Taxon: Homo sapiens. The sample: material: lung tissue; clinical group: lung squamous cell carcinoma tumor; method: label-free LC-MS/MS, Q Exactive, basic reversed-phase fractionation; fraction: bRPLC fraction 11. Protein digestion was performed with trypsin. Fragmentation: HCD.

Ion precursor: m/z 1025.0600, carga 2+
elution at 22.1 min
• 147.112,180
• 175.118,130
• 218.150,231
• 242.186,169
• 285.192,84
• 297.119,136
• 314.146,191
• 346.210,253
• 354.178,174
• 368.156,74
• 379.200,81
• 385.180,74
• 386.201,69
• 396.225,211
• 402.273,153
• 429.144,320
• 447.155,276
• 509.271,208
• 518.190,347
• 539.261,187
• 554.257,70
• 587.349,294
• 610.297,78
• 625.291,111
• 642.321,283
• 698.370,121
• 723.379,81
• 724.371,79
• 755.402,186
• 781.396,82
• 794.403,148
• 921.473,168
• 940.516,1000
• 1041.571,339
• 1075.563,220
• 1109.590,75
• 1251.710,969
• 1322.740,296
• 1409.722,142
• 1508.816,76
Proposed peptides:
- (+43.01)-LKEQGQAPITPQQGQALAK [99%]
Monoisotopic mass: 2048.1015 Da
Share of listed intensity explained: 54%
Bonds covered: 9 of 18
Taxon: Homo sapiens
Measured neutral mass: 2048.105 Da
Residues whose order the peaks leave open: L1-K2, E3-Q6, P8-I9, P11-Q13, G14-Q15, A16-L17
Interpreted peaks: 147.11 y1, 218.15 y2, 285.19 b2, 314.15 internal QGQ, 354.18 internal PQQ, 385.18 internal QGQA, 386.20 internal KEQ, 396.23 b3-H2O, 402.27 y4, 587.35 y6, 610.30 internal PQQGQA, 723.38 b13-NH3^2, 940.52 y9, 1041.57 y10, 1109.59 b10, 1251.71 y12, 1322.74 y13